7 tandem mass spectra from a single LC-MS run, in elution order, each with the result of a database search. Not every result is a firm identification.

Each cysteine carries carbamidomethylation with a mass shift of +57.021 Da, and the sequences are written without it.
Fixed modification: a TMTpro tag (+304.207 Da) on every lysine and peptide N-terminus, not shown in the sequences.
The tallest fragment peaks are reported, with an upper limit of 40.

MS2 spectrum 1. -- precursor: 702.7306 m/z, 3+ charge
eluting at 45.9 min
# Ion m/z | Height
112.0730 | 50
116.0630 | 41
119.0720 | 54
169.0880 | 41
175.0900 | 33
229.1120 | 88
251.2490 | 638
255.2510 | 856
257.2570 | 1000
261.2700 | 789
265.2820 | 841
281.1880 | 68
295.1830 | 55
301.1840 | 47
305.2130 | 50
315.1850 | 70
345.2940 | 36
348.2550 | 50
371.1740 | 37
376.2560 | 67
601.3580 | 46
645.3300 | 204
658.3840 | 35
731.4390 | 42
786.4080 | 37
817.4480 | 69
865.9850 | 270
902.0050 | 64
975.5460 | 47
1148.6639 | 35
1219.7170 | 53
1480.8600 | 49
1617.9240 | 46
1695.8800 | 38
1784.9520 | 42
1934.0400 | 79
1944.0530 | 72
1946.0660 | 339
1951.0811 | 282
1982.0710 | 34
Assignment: APQGTQAAKPAQSSR
Chance of being right: 90%
Explained peaks:
865.9850	y_14++
645.3300	y_6
817.4480	y_13++
376.2560	b_1
1219.7170	y_9
305.2130	cleaved tag
348.2550	a_1
601.3580	b_3
731.4390	b_9++
658.3840	b_4
1148.6639	y_8

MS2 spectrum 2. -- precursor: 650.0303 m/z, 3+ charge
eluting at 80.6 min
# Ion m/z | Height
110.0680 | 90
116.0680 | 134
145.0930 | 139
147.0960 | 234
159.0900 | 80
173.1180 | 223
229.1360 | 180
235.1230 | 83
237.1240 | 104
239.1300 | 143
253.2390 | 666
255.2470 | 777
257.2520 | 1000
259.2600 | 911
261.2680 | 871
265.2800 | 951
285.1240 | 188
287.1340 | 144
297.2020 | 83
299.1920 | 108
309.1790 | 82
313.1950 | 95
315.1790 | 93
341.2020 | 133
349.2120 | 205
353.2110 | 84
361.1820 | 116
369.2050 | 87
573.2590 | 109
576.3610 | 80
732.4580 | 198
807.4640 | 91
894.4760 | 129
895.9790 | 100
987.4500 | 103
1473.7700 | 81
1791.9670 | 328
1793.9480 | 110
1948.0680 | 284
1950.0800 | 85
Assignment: VATVGLVSSTRPDGER
Chance of being right: 90%
Explained peaks:
1948.0680	precursor
732.4580	b_5
287.1340	y_5++
361.1820	y_3
573.2590	y_5
987.4500	y_9-NH3
1473.7700	y_14
576.3610	b_3

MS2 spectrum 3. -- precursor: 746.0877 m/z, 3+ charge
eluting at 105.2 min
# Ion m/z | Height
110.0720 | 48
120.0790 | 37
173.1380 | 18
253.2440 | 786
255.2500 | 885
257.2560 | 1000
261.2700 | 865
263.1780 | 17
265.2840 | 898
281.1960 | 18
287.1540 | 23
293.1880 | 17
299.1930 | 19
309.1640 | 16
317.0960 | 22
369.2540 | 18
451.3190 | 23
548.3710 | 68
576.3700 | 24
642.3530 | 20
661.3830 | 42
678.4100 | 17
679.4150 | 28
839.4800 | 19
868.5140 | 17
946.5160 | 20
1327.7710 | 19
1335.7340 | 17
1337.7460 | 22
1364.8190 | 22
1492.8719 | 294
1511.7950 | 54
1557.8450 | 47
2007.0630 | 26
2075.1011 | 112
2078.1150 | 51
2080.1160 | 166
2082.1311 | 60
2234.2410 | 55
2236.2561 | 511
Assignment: DAGLSFKDDMPK
Chance of being right: 90%
Explained peaks:
2236.2561	precursor
548.3710	y_2
1557.8450	b_9
661.3830	b_4
120.0790	immonium F
679.4150	y_3
451.3190	y_1
1327.7710	b_7

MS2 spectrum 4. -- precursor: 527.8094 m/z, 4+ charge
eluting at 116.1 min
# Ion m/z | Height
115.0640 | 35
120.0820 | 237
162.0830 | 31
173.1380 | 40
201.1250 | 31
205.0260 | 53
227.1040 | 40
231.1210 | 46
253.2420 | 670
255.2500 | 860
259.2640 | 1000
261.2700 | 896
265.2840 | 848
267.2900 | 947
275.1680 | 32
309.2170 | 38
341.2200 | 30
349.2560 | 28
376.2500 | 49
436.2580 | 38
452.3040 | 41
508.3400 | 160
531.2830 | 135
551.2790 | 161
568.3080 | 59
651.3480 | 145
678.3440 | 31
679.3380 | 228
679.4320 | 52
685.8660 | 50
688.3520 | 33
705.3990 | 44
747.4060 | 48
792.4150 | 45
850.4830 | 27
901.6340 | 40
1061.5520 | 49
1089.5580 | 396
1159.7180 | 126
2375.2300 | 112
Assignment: RDEPTGEVLSLVGK
Chance of being right: 90%
Explained peaks:
1089.5580	b_7
508.3400	y_2
651.3480	b_9++
685.8660	b_10-H2O++
1061.5520	a_7
705.3990	b_3
452.3040	y_6-NH3++
688.3520	b_3-NH3

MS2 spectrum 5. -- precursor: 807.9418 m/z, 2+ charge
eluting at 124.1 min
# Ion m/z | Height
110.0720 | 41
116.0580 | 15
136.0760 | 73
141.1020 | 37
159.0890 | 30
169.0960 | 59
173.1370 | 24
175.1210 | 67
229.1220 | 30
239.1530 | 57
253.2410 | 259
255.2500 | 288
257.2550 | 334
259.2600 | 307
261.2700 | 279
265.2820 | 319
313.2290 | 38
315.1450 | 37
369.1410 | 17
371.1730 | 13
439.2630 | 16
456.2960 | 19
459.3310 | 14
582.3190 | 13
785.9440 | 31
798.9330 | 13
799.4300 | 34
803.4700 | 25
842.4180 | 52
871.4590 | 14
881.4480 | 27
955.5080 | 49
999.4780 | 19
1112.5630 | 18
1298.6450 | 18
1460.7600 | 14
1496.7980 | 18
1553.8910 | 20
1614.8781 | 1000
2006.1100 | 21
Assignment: NYTESFLPALR
Chance of being right: 90%
Explained peaks:
1614.8781	precursor
136.0760	immonium Y
175.1210	y_1
799.4300	precursor-NH3++
881.4480	b_5-H2O
803.4700	y_7
456.2960	y_4
439.2630	y_4-NH3
798.9330	precursor-H2O++
582.3190	b_2

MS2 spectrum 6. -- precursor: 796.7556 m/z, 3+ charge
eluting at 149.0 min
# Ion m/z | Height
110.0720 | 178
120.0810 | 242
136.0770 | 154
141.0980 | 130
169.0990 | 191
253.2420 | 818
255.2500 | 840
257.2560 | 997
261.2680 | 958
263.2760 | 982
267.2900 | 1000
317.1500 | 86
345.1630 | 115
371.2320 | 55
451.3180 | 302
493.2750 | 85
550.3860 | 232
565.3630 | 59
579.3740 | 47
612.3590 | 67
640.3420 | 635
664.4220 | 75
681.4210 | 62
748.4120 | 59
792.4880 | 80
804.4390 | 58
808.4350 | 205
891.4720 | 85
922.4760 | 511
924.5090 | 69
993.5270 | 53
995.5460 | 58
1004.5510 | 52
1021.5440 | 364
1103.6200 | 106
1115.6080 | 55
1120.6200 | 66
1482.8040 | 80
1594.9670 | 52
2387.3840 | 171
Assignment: MGFPANVVDSAAENMVK
Chance of being right: 99%
Explained peaks:
640.3420	b_3
922.4760	b_6
1021.5440	b_7
451.3180	y_1
120.0810	immonium F
550.3860	y_2
808.4350	b_5
493.2750	b_2
924.5090	y_5
1120.6200	b_8
681.4210	y_3
995.5460	y_6
Likely also present: GLDVDSLVIEHIQVNK, charge 3, m/z 796.47; its peaks: y_2 565.3630, y_4 792.4880, b_5 804.4390, b_6 891.4720, b_7 1004.5510, b_8 1103.6200, b_11 1482.8040

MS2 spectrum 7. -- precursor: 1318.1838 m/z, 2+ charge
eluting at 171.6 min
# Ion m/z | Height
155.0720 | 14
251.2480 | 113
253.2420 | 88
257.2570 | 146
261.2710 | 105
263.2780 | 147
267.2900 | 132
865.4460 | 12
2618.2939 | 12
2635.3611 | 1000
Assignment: ADCTITMADSDLLALMTGK
Chance of being right: 60%
Explained peaks:
2635.3611	precursor
865.4460	b_5

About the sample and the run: Sample species: Cricetulus griseus. Sample details: run type: fraction series; strain: CHO-K1 GS; material: cells; extract: tryptic peptides, high pH reversed-phase fraction; fraction: fraction 3. The protease used was trypsin. Analysis was carried out on timsTOF Pro.